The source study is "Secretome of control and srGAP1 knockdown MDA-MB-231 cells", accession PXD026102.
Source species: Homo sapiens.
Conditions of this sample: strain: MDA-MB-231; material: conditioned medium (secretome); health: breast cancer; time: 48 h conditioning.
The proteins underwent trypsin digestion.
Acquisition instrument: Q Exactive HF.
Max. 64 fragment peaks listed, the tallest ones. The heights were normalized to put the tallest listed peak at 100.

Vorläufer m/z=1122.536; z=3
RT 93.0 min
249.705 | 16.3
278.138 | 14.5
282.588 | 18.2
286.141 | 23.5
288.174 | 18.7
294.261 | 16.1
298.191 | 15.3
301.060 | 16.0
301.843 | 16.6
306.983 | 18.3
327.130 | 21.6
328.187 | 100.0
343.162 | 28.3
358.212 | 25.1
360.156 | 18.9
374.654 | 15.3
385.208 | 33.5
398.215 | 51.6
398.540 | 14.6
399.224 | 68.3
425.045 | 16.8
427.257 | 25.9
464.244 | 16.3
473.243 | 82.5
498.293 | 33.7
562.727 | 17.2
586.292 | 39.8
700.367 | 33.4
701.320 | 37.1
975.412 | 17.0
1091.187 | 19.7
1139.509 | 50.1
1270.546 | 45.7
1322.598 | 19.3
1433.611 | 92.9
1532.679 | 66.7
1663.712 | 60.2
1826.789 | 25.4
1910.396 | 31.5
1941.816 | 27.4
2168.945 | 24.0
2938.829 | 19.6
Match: VDIVAINDPFIDLNYMVYMFQYDSTH(+57.02)GK
Estimated confidence: tentative, 40%
Neutral mass: 3364.586 Da
Peak labels: [(328.19, "b3"), (1433.61, "y11"), (399.22, "internal DIVA"), (1532.68, "y12"), (1663.71, "y13"), (398.22, "y3"), (1139.51, "y9"), (1270.55, "y10"), (586.29, "y5"), (701.32, "y6"), (498.29, "b5"), (700.37, "internal PFIDLN"), (343.16, "internal IND"), (427.26, "b4"), (1826.79, "y14"), (358.21, "internal PFI"), (2168.95, "y17"), (327.13, "internal NDP"), (360.16, "internal DPF"), (975.41, "y8-NH3")]